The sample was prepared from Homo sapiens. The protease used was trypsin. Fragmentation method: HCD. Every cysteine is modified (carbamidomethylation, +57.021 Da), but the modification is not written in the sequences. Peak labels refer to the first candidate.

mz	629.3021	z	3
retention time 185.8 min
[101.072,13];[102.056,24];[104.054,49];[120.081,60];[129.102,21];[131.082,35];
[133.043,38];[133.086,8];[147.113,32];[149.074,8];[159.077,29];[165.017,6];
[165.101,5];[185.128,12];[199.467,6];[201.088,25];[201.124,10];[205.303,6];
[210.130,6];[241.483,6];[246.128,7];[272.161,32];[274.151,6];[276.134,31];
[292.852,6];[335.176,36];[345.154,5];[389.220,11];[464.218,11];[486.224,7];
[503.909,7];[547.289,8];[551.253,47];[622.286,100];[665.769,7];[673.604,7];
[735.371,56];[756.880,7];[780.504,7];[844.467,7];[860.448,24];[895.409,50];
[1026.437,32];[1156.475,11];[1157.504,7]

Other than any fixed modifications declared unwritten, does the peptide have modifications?
No, there is none to report.

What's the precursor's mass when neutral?
That works out to 1884.884 Da: (m/z − 1.00728) × 3.

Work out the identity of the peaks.
622.286 y6 | 120.081 immonium F | 735.371 y7 | 895.409 y8 | 104.054 immonium M | 551.253 y5 | 133.043 immonium C(cam) | 335.176 y3 | 131.082 a2 | 1026.437 y9 | 147.113 y1 | 272.161 b3 | 276.134 internal-FQ | 159.077 b2 | 201.088 internal-AE | 102.056 immonium E | 860.448 b8 | 129.102 y1-H2O | 101.072 immonium Q | 185.128 internal-AL | 389.220 internal-LFQ | 464.218 y4 | 547.289 b5

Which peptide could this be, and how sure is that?
SALFQLAEMCLASEGMK
Probability correct: 0.99

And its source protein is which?
HMG box transcription factor BBX (BBX, Q8WY36), residues 295 to 311.